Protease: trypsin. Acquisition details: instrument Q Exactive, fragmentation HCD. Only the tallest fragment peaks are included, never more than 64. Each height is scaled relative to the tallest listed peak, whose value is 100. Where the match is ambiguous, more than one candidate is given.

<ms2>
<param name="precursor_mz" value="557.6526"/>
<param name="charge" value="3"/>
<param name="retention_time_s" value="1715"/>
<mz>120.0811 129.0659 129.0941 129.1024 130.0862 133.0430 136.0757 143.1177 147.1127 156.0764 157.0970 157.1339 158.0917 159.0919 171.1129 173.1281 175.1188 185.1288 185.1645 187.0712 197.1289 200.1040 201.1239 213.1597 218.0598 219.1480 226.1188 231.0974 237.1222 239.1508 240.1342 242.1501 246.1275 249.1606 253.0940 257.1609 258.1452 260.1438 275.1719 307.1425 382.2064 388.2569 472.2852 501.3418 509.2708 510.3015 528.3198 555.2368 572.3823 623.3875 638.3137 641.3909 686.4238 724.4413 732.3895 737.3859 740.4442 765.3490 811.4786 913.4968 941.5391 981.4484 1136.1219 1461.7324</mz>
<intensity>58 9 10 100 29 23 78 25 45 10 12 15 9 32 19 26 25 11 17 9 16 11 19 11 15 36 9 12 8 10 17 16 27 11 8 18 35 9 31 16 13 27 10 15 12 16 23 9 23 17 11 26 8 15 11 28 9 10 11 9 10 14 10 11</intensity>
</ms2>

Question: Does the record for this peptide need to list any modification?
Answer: No modifications to list.

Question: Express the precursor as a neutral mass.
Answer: The neutral mass is 1669.936 Da, from (m/z − 1.00728) × 3.

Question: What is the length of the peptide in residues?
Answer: Number of residues: 15.

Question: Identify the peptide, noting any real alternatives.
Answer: KLQASITENNAIIQK
Chance of being right: 0.98

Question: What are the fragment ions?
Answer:
mz,ion
129.1024,y1-H2O
147.1127,y1
258.1452,y2-NH3
275.1719,y2
130.0862,y1-NH3
388.2569,y3
641.3909,b6
528.3198,b5
572.3823,y5
257.1609,y2-H2O
623.3875,b6-H2O
510.3015,b5-H2O
501.3418,y4
724.4413,b7-H2O
686.4238,y6

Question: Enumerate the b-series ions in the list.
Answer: b5 and b6.

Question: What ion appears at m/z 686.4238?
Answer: m/z: 686.4238 | Ion: y6 | Description: the last 6 residues (NAIIQK), charge 1+

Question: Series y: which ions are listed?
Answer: y1, y2, y3, y4, y5 and y6.